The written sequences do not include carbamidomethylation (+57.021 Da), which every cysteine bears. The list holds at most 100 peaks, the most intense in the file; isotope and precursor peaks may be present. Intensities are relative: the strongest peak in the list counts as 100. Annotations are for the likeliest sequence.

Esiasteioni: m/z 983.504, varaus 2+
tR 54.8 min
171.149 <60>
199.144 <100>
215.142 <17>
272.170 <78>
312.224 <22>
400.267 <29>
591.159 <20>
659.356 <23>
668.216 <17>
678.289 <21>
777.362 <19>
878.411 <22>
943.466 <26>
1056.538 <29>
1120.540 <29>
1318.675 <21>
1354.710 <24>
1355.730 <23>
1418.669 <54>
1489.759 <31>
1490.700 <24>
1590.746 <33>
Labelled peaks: y2 at 272.170 | y3 at 400.267 | y9 at 1120.540 | y13^2 at 777.362 | b2 at 199.144 | b3 at 312.224 | a2 at 171.149
Suggested sequence: VVITATNM[Oxidation]LETM[Oxidation]TEKPR, probability 0.90
Molecular formula: C82H144N22O29S2
Calculated mass: 1964.9911 Da
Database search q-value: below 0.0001
Taxon: Streptococcus pneumoniae
Residues the ladder does not order: A5-M8, L9-E14, P16-R17

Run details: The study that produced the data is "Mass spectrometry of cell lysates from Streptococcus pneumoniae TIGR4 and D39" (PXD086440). Species in the dataset: Streptococcus pneumoniae TIGR4 and Streptococcus pneumoniae D39. The protease here was trypsin. Acquired on Q Exactive HF.